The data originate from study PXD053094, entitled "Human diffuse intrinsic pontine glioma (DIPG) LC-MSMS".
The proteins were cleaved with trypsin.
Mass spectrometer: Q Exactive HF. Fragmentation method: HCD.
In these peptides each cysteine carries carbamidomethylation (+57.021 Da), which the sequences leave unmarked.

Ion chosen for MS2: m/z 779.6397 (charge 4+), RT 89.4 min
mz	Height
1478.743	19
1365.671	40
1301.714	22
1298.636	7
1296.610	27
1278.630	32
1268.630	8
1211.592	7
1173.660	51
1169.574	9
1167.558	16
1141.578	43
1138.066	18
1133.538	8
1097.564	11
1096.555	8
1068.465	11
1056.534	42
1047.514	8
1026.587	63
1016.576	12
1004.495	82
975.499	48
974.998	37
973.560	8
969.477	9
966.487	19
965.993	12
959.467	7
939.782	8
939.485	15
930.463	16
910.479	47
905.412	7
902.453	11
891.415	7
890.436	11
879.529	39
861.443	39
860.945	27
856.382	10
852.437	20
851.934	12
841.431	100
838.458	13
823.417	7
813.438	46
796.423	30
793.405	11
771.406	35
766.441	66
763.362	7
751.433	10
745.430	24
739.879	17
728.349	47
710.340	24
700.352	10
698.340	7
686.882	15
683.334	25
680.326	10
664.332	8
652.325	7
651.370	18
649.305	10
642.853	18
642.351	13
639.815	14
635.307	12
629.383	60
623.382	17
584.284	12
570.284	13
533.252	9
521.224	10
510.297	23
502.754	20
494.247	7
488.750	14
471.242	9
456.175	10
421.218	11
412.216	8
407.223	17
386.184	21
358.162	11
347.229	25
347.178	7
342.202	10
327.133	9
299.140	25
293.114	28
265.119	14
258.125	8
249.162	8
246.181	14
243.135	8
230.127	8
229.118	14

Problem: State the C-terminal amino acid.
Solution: The residue is lysine (K).

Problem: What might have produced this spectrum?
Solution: GRWPGSSLYYEVEILSHDSTSQLYTVK
Estimated confidence: high

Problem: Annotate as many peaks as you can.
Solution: 229.118 int EV; 243.135 int EI; 246.181 y2+; 265.119 int YT; 293.114 int YE; 299.140 int YY-CO; 327.133 int YY; 342.202 int VEI; 347.229 y3+; 358.162 int EVE; 412.216 b8-H2O++; 421.218 b8++; 456.175 int YYE; 471.242 int EVEI; 494.247 b9-NH3++; 502.754 b9++; 510.297 y4+; 521.224 int YEVE; 584.284 b10++; 623.382 y5+; 639.815 y11++; 683.334 y12++; 698.340 b12++; 700.352 a7+; 710.340 b7-H2O+; 728.349 b7+; 739.879 y13++; 751.433 y6+; 796.423 y14++; 813.438 a8+; 823.417 b8-H2O+; 838.458 y7+; 841.431 b8+; 851.934 y15-H2O++; 852.437 y15-NH3++; 860.945 y15++; 861.443 y15++ M+1; 910.479 y16++; 965.993 y17-H2O++; 966.487 y17-NH3++; 974.998 y17++; 975.499 y17++ M+1; 1004.495 b9+; 1047.514 y18-H2O++; 1056.534 y18++; 1138.066 y19++; 1141.578 y10+; 1167.558 b10+; 1278.630 y11+; 1296.610 b11+; 1365.671 y12+; 1478.743 y13+